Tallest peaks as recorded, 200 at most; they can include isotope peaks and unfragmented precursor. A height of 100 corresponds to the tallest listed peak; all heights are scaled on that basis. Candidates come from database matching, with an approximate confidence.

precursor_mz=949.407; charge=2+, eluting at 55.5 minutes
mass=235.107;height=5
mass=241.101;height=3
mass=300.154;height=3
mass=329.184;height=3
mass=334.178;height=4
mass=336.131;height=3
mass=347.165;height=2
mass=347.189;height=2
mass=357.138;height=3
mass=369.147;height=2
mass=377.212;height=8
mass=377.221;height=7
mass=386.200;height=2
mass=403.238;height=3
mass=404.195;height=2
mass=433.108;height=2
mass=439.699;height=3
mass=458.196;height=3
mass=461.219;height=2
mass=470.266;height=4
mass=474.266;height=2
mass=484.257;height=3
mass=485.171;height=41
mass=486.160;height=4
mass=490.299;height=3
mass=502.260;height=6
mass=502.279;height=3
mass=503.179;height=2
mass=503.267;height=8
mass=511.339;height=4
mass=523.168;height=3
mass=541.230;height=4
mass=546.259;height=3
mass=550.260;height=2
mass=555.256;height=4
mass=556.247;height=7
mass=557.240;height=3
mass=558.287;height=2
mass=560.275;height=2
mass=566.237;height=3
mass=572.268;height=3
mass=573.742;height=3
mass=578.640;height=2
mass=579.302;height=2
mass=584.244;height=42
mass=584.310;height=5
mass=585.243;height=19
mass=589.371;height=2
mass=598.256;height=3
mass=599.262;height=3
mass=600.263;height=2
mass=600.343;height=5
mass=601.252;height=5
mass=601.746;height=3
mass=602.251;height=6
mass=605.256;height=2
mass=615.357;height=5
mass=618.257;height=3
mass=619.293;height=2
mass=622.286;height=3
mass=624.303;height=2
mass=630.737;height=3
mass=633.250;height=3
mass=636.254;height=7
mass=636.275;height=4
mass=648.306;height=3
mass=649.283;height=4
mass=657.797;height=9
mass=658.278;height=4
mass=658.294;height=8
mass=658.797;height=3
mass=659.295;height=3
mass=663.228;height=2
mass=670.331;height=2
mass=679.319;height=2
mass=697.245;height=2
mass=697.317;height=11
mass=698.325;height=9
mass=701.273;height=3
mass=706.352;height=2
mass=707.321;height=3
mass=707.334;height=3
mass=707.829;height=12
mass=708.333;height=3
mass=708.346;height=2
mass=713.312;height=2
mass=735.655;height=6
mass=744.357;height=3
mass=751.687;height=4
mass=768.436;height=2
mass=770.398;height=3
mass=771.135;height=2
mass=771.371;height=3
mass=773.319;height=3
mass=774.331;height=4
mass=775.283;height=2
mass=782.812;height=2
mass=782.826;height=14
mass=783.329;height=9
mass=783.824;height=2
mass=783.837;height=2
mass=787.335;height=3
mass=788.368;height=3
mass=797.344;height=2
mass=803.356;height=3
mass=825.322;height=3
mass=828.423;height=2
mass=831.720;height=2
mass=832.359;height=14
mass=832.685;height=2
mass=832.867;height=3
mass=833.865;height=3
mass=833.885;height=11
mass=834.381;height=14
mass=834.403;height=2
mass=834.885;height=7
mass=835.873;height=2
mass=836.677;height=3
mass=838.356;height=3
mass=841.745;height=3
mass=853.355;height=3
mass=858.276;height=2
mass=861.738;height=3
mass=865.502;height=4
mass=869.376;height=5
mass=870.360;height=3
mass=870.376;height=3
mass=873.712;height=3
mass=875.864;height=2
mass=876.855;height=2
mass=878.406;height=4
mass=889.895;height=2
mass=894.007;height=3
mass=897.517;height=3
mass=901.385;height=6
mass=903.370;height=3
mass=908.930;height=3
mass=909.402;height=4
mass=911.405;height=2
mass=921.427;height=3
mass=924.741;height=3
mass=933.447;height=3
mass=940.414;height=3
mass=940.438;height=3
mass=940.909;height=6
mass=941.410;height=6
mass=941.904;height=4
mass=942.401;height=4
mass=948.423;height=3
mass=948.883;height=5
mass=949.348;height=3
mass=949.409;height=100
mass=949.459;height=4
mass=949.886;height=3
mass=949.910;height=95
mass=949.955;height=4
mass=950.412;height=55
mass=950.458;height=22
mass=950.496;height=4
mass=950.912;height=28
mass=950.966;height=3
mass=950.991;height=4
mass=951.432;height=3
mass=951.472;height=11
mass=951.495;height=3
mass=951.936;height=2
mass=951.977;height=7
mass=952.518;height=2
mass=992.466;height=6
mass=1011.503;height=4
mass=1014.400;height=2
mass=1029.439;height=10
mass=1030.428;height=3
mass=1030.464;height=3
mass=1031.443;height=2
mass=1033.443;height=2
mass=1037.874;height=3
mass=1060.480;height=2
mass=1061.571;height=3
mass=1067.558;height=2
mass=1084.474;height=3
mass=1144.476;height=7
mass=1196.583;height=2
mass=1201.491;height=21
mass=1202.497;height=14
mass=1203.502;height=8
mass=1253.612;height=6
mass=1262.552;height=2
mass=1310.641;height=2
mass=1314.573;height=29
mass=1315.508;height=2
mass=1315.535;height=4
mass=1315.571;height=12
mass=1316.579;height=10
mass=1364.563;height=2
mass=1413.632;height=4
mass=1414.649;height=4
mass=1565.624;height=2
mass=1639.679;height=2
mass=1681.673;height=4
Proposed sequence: FSVC(triox)VLGDQQHC(pam)DEAK (fairly high, 90%)
Modifications: trioxidation on C4 and propionamide on C12; Cleavages seen: 12 of 15; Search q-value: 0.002; Neutral mass: 1896.799 Da
Identified fragments: b2 at 235.107, y3-H2O at 329.184, b3 at 334.178, y3 at 347.189, b4 at 485.171, a5 at 556.247, b5-H2O at 566.237, b5 at 584.244, b5+i at 585.243, y10^2 at 601.252, y5-H2O at 618.257, y5 at 636.275, y11-NH3^2 at 649.283, y11^2 at 657.797, y11^2+i at 658.294, y11^2+2i at 658.797, y11^2+3i at 659.295, b6-H2O at 679.319, b6 at 697.317, b6+i at 698.325, y12^2 at 707.321, y6 at 773.319, y13^2 at 782.826, y13^2+i at 783.329, y13^2+2i at 783.824, y13^2+2i at 783.837, y14^2 at 832.359, y14^2+i at 832.867, b8 at 869.376, b8+i at 870.376, y15^2 at 875.864, y7 at 901.385, parent-H2O^2 at 940.414, parent-NH3^2 at 940.909, parent-NH3^2+i at 941.410, parent-NH3^2+2i at 941.904, parent-NH3^2+3i at 942.401, parent^2 at 949.409, parent^2+i at 949.910, parent^2+2i at 950.412, parent^2+3i at 950.912, y8 at 1029.439, y9 at 1144.476, y10 at 1201.491, y10+i at 1202.497, y10+2i at 1203.502, b11 at 1262.552, y11 at 1314.573, y11+i at 1315.571, y11+2i at 1316.579, y12 at 1413.632

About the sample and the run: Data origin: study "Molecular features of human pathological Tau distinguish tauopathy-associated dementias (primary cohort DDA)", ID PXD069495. The sample was taken from Homo sapiens. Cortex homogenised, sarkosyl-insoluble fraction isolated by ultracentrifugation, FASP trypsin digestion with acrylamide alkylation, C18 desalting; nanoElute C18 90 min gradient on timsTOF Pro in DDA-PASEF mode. Conditions of this sample: material: cerebral cortex; clinical group: Alzheimer disease; extract: sarkosyl-insoluble fraction. Protease for the digest: trypsin. MS/MS acquired on timsTOF Pro.